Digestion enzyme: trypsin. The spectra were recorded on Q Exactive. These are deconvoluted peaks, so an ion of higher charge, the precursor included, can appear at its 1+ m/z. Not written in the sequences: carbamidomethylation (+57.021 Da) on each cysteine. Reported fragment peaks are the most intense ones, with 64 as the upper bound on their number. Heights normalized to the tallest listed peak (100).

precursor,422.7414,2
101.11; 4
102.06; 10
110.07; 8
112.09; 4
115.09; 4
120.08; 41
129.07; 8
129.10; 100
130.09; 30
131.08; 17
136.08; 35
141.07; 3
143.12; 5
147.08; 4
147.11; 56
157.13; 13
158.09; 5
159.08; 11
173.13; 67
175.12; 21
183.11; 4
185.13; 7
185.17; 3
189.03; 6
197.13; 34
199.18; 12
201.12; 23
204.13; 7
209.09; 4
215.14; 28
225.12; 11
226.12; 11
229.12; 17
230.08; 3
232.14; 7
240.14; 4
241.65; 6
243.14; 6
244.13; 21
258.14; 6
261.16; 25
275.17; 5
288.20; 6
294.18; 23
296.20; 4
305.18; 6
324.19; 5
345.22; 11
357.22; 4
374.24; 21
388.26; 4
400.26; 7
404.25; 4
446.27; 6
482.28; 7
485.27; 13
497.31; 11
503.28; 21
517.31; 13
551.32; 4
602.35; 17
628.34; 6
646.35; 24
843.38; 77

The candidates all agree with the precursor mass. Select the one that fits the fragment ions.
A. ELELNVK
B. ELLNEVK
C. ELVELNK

The answer is C. Match counts for b and y ions: 4 for A, 3 for B and 6 for C.

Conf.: confident, 99%
Annotated peaks: 129.10: y1-H2O; 147.11: y1; 130.09: y1-NH3; 215.14: a2; 261.16: y2; 503.28: y4; 244.13: y2-NH3; 374.24: y3; 602.35: y5; 485.27: y4-H2O; 225.12: b2-H2O; 102.06: a1; 243.14: b2; 324.19: b3-H2O; 357.22: y3-NH3; 101.11: imm. K